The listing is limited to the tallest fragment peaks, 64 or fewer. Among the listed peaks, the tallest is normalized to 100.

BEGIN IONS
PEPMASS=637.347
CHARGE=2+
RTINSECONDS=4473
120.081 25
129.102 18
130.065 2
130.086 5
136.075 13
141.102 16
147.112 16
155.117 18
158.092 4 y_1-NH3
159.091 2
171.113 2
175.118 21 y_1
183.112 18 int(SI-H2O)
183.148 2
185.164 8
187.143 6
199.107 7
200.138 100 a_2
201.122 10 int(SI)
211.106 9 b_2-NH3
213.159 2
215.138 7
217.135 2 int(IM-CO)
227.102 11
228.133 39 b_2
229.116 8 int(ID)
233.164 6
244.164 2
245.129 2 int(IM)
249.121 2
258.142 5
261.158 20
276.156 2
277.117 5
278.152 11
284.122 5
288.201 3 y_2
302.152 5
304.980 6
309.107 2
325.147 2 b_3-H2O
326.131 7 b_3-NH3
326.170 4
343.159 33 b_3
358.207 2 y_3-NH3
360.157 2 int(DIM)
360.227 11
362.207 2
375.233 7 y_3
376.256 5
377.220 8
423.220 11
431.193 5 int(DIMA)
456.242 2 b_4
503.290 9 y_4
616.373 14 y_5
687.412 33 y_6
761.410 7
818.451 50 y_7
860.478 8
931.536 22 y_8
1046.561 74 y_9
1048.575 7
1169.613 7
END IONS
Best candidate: NIDIMALQSIR 0.99
Modified residues: none | Calculated monoisotopic mass: 1272.6860 Da | Species: Mus musculus | Stretches of unproven order: N1-I2

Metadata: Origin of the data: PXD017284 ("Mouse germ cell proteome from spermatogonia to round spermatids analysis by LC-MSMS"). The sample originates from Mus musculus. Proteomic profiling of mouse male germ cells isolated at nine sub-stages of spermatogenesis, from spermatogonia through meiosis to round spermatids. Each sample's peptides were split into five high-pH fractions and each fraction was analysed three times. Proteins were cut into peptides with trypsin. Run on Q Exactive HF, fragmented with HCD.